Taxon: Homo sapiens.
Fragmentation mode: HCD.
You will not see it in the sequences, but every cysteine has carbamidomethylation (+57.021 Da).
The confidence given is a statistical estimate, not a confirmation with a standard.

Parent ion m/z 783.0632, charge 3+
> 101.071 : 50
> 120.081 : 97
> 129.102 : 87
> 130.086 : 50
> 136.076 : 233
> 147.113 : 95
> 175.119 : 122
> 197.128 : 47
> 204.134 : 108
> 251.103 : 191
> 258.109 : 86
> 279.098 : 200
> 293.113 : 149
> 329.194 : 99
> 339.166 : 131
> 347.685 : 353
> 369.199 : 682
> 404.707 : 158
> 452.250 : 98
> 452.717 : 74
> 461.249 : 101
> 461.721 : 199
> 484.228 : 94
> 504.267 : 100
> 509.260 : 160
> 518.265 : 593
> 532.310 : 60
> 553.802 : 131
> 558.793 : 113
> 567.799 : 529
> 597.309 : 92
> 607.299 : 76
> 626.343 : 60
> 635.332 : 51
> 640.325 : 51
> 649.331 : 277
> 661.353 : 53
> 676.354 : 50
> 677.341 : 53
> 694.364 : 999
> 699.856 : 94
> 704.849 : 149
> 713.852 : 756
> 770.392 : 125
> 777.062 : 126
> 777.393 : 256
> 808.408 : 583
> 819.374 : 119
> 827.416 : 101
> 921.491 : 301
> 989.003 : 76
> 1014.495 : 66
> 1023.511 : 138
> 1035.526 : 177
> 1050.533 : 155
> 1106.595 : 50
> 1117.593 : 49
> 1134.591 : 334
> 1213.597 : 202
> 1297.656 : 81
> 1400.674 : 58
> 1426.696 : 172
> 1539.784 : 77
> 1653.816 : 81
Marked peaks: [(136.08, "Imm-Y"), (258.11, "b(3)+"), (293.11, "int. YE"), (347.69, "y(6)++"), (369.20, "y(3)+"), (404.71, "y(7)++"), (452.72, "b(8)-H2O++"), (461.25, "y(8)++"), (461.72, "b(8)++"), (484.23, "y(4)+"), (509.26, "b(9)-H2O++"), (518.27, "b(9)++"), (558.79, "b(10)-H2O++"), (567.80, "b(10)++"), (597.31, "y(5)+"), (607.30, "y(10)++"), (640.33, "b(11)-H2O++"), (649.33, "b(11)++"), (676.35, "y(6)-H2O+"), (677.34, "y(6)-NH3+"), (694.36, "y(6)+"), (704.85, "b(12)-H2O++"), (713.85, "b(12)++"), (770.39, "b(13)++"), (777.06, "p-H2O+++"), (777.39, "p-NH3+++"), (808.41, "y(7)+"), (827.42, "b(14)++"), (921.49, "y(8)+"), (989.00, "y(16)++"), (1035.53, "b(9)+"), (1050.53, "y(9)+"), (1106.60, "a(10)+"), (1134.59, "b(10)+"), (1213.60, "y(10)+"), (1297.66, "b(11)+"), (1426.70, "b(12)+"), (1539.78, "b(13)+"), (1653.82, "b(14)+")]
Proposed peptides: {"EGAIHREELVYELNPLDHRG": "99%"}
Modified residues: none; Molecular formula: C102H159N31O33; Monoisotopic mass: 2346.1717 Da; Intensity explained: 79%; Bonds covered: 12 of 19; Observed mass: 2346.168 Da; Residues whose order the peaks leave open: E1-A3, H5-E8, H18-G20